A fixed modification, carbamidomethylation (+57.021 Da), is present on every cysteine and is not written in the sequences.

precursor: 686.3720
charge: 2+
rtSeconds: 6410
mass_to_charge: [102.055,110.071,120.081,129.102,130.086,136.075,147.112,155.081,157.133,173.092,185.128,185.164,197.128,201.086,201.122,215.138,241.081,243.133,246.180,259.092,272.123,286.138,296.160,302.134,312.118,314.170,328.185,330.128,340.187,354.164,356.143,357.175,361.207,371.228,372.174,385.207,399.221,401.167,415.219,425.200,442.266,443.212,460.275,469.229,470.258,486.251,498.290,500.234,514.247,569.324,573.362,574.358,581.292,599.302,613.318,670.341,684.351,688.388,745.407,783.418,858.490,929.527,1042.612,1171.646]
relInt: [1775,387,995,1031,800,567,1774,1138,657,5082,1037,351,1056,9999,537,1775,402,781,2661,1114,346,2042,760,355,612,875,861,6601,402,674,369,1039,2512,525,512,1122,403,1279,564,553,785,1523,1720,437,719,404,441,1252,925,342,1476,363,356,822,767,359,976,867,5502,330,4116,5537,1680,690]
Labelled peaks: 201.086 b2, 330.128 b3, 929.527 y9, 745.407 y7, 173.092 a2, 858.490 y8, 246.180 y2, 361.207 y3, 286.138 int LGD, 102.055 imm(E), 215.138 int EI-CO, 147.112 y1, 460.275 y4, 1042.612 y10, 443.212 b4, 573.362 y5, 385.207 int GDIV, 259.092 int EE, 357.175 int ALGD, 185.128 int IA, 129.102 y1-H2O, 684.351 b7, 514.247 b5, 314.170 int EIA, 688.388 y6, 328.185 int DIV, 130.086 y1-NH3, 442.266 y4-H2O, 243.133 int EI, 296.160 int EIA-H2O, 1171.646 y11, 354.164 int EEI-H2O, 157.133 int IA-CO, 312.118 b3-H2O, 415.219 a4, 425.200 b4-H2O, 372.174 int EEI, 486.251 a5, 399.221 int LGDI, 241.081 int EE-H2O, 302.134 a3
First choice: AEEIALGDIVDVK
Assignment confidence: secure, 99%
Chemical formula: C60H102N14O22 | Calculated mass: 1370.7293 Da | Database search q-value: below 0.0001 | Measured neutral mass: 1370.729 Da | Stretches of unproven order: A1-E2

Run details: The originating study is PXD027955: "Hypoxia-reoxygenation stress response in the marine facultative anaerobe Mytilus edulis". Species of origin: Mytilus edulis. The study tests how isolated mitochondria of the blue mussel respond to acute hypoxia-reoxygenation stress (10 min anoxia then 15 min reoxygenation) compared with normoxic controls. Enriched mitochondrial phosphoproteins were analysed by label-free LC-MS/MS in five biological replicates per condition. Cleaved with trypsin. Instrument: Q Exactive.